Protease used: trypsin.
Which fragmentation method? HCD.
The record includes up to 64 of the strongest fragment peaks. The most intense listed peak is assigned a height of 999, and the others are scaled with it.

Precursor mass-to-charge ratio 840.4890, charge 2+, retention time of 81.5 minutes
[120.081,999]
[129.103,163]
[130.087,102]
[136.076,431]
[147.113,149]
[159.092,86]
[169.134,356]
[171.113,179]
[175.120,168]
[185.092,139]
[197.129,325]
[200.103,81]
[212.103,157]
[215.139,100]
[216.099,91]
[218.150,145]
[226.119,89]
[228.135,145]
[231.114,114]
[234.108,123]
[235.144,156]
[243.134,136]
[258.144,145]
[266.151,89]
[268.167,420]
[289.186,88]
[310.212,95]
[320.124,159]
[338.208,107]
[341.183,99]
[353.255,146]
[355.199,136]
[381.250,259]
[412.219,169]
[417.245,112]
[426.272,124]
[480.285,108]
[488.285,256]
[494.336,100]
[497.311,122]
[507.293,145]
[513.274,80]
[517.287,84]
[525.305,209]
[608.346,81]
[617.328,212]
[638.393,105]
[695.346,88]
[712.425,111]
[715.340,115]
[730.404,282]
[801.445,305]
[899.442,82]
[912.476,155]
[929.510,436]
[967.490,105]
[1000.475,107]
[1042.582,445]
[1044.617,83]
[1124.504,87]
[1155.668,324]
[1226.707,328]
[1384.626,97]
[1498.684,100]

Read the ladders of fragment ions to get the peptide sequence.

Charge 2+ and m/z 840.4890 put the neutral mass of the precursor at 1678.963 Da.

y ladder, starting at 19.018 for water plus a proton, read from the C-terminus:
y1 147.113: +128.095 = K
y2 218.150: +71.037 = A
y3 289.186: +71.036 = A
y4 417.245: +128.059 = Q
y5 488.285: +71.040 = A
y6 617.328: +129.043 = E
y7 730.404: +113.076 = L/I
y8 801.445: +71.041 = A
y9 929.510: +128.065 = Q
y10 1042.582: +113.072 = L/I
y11 1155.668: +113.086 = L/I
y12 1226.707: +71.039 = A
What remains between the final y ion and the whole peptide (MH+)? 453.26 = a gap that this step does not resolve

Take a proton (1.007) as the start and read the b series from the N-terminus:
b2 171.113: +170.106 = perhaps A + V, or G + L/I (order unknown)
b3 258.144: +87.031 = S
b4 355.199: +97.055 = P
b6 525.305: +170.106 = perhaps A + V, or G + L/I (order unknown)
b7 638.393: +113.088 = L/I

The complement of y 1226.707 lies 99.07 from b 355.199: V

So far the sequence reads [gap 170.106]SPVALLQALEAQAAK, with masses in place of the unread parts. Mass does not tell L from I, so L stands for either.

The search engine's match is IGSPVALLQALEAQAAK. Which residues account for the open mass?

170.106 Da is IG, whose residues add up to 170.106.
Whole peptide: calculated 1678.962 Da, measured 1678.963.

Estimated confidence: 0.99
Matched peaks:
1042.582  y10
929.510  y9
268.167  int PVA
1226.707  y12
1155.668  y11
801.445  y8
730.404  y7
381.250  int PVAL
488.285  y5
617.328  y6
525.305  b6
171.113  b2
129.103  y1-18
912.476  y9-17
147.113  y1
258.144  b3
507.293  b6-18
218.150  y2
355.199  b4
426.272  int ALLQ
497.311  a6
417.245  y4
638.393  b7
130.087  y1-17
494.336  int PVALL
341.183  int GSPV
289.186  y3